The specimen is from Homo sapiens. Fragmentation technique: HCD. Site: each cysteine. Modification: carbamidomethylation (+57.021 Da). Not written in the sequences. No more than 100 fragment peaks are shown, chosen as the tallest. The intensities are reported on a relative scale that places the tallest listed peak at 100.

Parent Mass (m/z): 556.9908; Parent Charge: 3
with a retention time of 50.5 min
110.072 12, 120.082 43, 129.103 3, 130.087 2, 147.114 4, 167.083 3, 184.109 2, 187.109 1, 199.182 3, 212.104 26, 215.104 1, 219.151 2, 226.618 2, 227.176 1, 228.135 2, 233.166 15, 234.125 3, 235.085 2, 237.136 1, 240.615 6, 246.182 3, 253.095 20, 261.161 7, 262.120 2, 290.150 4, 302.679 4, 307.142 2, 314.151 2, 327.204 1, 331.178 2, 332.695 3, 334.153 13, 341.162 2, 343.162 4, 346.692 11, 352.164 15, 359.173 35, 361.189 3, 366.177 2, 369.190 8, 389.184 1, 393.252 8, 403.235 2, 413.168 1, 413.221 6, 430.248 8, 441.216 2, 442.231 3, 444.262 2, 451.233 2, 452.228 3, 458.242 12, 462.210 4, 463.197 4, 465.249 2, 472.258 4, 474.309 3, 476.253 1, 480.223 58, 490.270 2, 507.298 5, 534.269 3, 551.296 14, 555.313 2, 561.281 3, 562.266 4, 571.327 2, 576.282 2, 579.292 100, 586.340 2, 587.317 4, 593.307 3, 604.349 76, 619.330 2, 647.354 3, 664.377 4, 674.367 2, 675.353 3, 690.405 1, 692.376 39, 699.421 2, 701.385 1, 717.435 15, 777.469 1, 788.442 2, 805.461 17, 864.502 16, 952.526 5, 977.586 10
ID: HDVQVILFLPNFVK 99%
Chemical formula: C81H125N19O19
Precursor mass error: +6.4 ppm
Share of listed intensity explained: 89%
Protein: Enhancer of mRNA-decapping protein 3 (EDC3, Q96F86)
Position in protein: 360-373
Observed mass: 1667.951 Da
Identified fragments:
579.292  b5
604.349  y5
480.223  b4
120.082  immonium F
692.376  b6
359.173  internal PNF
212.104  internal PN
253.095  b2
805.461  b7
864.502  y7
233.166  internal LF-28
717.435  y6
352.164  b3
551.296  a5
334.153  b3-18
458.242  internal PNFV
110.072  immonium H
346.692  b6^2
977.586  y8
393.252  y3
261.161  internal LF
240.615  b4^2
507.298  y4
952.526  b8
290.150  b5^2
147.114  y1
562.266  b5-17
343.162  internal DVQ
472.258  internal FLPN
664.377  a6
463.197  b4-17
302.679  y5^2
587.317  y5-17
462.210  b4-18
129.103  y1-18
561.281  b5-18
442.231  internal DVQV
452.228  a4
246.182  y2
675.353  b6-17
199.182  internal IL-28
361.189  internal NFV
234.125  internal NF-28
130.087  y1-17
235.085  b2-18
403.235  b7^2
184.109  internal PN-28
490.270  y4-17
228.135  internal VQ
262.120  internal NF
788.442  b7-17
674.367  b6-18
327.204  internal VQV
187.109  internal DV-28
227.176  internal IL
777.469  a7
215.104  internal DV